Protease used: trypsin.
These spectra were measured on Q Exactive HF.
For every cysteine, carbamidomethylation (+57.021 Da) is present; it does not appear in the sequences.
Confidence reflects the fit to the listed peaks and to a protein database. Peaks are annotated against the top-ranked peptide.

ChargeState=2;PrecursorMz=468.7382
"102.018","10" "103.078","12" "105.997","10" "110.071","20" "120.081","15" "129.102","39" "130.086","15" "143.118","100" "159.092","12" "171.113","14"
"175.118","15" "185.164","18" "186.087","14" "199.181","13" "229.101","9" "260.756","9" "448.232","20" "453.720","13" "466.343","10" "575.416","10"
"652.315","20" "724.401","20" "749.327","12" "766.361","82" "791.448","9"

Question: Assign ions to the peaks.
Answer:
y1 +R 175.118
y3 +SW 448.232
y5 +GF 652.315
y6 +N 766.361
b2 +AV 171.113
y6-NH3 749.327
a2 143.118
imm F 120.081
imm W 159.092

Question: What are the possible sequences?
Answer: AVNGFSWR
Assignment confidence: very strong

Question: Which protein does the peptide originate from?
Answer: DmX-like protein 1 (DMXL1, Q9Y485), residues 233 to 240.

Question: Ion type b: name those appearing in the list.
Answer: b2.

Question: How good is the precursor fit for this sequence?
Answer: The m/z should be 468.7380 in theory, so the error is +0.5 ppm.

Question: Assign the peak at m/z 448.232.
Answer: Peak at m/z 448.232, assigned y3: the last 3 residues (SWR), charge 1+.